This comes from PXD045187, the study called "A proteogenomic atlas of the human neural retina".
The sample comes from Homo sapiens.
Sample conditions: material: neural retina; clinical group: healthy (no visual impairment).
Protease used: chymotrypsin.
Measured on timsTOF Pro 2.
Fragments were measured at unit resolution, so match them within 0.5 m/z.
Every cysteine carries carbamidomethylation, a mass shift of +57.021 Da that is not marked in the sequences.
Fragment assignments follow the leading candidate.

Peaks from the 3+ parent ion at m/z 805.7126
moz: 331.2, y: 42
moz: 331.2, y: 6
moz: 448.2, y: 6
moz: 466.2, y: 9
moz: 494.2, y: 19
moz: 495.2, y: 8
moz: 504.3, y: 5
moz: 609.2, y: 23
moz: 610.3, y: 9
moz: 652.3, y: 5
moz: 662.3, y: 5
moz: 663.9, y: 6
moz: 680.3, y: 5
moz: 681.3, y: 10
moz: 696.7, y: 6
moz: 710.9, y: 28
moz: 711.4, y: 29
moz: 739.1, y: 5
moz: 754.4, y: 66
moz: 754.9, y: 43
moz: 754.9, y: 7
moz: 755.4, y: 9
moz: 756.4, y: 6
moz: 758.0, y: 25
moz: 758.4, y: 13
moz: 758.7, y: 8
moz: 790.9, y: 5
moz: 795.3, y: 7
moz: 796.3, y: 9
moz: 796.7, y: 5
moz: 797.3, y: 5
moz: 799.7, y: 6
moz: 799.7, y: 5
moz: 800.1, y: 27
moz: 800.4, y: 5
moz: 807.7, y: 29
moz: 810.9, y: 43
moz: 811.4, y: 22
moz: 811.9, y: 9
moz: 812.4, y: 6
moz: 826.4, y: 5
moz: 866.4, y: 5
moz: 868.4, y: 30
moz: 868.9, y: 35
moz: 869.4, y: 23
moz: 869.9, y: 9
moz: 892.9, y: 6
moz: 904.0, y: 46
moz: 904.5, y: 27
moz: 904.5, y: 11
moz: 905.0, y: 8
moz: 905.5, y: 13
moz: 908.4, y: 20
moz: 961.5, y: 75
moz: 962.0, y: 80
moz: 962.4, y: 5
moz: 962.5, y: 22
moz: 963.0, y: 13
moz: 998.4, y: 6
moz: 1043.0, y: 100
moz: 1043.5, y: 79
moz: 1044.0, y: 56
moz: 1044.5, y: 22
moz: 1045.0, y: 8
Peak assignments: y14++ 710.9 | y15++ +S 754.4 | y16++ +L 810.9 | y17++ +D 868.4 | y18++ +A 904.0 | y19++ +D 962.0 | y21+++ +WY 758.0 | b4+ 494.2 | b5+ +D 609.2 | b6+ +A 680.3 | b7+ +D 795.3 | b8+ +L 908.4 | a4+ 466.2 | y3+ or b3+ 331.2 | y20++ or b20++ 1043.0 | b4+ M+1 495.2 | b5+ M+1 610.3
Peptide call: SGWYDADLSPAGHEEAKRGGQAL (very likely, 90%)
Modifications: none; Chemical formula: C104H155N31O36; Error: -3.8 ppm; Intensity explained: 44%; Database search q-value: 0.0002; From protein: Phosphoglycerate mutase 1 (PGAM1, P18669); Location: 23-45; Species: Homo sapiens; Neutral mass: 2414.116 Da